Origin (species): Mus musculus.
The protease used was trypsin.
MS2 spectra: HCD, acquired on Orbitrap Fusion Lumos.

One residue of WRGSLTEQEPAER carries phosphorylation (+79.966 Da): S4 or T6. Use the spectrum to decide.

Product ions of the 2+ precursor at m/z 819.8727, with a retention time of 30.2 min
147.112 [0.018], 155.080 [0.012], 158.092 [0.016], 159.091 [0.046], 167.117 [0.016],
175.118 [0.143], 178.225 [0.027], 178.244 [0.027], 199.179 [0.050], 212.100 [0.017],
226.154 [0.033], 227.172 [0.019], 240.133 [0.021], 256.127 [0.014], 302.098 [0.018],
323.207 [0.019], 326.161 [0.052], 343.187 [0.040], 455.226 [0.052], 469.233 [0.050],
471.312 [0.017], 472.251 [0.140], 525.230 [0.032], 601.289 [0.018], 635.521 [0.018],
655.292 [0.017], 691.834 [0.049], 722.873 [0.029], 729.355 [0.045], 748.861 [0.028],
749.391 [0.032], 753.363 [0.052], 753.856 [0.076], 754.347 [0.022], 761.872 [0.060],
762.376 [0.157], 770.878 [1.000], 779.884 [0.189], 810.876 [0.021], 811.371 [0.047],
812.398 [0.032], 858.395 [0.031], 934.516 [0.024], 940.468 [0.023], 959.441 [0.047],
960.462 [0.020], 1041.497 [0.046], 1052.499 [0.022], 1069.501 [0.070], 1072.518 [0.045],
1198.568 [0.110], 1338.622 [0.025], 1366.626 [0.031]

Checked against y8+ at 959.441 and y9+ at 1072.518: S4 fits, no fit for T6. Site: S4. Peptide: WRGS[Phospho]LTEQEPAER.

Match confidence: 0.90
Ions assigned: 158.092 -> y1-NH3+, 159.091 -> imm. W, 175.118 -> y1+, 326.161 -> b2-NH3+, 343.187 -> b2+, 455.226 -> y4-NH3+, 469.233 -> b4-H3PO4+, 472.251 -> y4+, 601.289 -> y5+, 729.355 -> y6+, 770.878 -> precursor-H3PO4++, 812.398 -> b7-H3PO4+, 858.395 -> y7+, 940.468 -> b8-H3PO4+, 959.441 -> y8+, 1069.501 -> b9-H3PO4+, 1072.518 -> y9+, 1198.568 -> y11-H3PO4+, 1366.626 -> b12-H3PO4+